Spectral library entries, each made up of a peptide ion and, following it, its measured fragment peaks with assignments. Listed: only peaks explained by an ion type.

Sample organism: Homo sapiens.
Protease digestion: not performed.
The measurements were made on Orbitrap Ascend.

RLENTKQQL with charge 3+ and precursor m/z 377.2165
> 132.102; 35.5 y1
> 242.198; 28.0 a2
> 270.193; 100.0 b2
> 399.235; 59.3 b3
> 513.279; 56.1 b4
> 596.317; 24.1 b5-H2O
> 614.324; 39.5 b5
> 742.420; 52.1 b6
> 852.464; 85.0 b7-H2O
Confidence in the match: 99%

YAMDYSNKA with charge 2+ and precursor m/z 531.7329
> 136.076; 94.1 imm. Y
> 201.124; 6.3 y2-NH3
> 207.113; 82.9 a2
> 235.108; 32.6 b2
> 332.193; 7.2 y3
> 419.227; 10.5 y4
> 522.721; 6.3 precursor-H2O++
> 582.286; 20.7 y5
> 680.291; 5.8 y6-NH3
> 697.314; 23.5 y6
> 811.331; 8.5 y7-NH3
> 828.359; 100.0 y7
> 899.393; 51.4 y8
Confidence in the match: 99%